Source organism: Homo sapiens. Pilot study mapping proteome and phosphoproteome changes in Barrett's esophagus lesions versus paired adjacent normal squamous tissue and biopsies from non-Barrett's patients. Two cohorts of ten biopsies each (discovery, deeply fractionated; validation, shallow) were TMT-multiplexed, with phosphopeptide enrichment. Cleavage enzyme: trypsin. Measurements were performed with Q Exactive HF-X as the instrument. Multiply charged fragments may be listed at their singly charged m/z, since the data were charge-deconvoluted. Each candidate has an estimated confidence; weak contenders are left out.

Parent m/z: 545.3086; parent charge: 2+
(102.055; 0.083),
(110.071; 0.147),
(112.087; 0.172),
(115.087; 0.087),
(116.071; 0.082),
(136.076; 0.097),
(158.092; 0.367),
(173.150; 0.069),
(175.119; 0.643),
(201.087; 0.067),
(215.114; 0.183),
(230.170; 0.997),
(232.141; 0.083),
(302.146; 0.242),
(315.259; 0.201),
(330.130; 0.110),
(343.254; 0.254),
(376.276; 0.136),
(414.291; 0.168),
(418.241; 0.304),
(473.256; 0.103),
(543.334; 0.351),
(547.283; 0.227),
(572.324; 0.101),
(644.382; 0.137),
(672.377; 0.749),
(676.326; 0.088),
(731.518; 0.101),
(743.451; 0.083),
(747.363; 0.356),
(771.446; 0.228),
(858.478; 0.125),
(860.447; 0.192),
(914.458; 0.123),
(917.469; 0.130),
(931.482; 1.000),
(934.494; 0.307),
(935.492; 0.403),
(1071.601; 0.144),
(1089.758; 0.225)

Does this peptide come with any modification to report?
Yes, record a TMT 6/10/11-plex tag on the N-terminus.

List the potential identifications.
[TMT6plex]-LAEEVSGR
Posterior probability: 99%

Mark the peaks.
* 102.06 = immonium E
* 112.09 = immonium R-NH3
* 158.09 = y1-NH3
* 175.12 = y1
* 201.09 = AE internal
* 215.11 = y2-NH3
* 230.17 = whole tag
* 232.14 = y2
* 302.15 = y3-NH3
* 315.26 = a1
* 330.13 = AEE internal
* 343.25 = b1
* 414.29 = b2
* 418.24 = y4
* 543.33 = b3
* 547.28 = y5
* 644.38 = a4
* 672.38 = b4
* 676.33 = y6
* 743.45 = a5
* 747.36 = y7
* 771.45 = b5
* 858.48 = b6

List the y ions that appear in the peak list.
y1, y2, y4, y5, y6 and y7.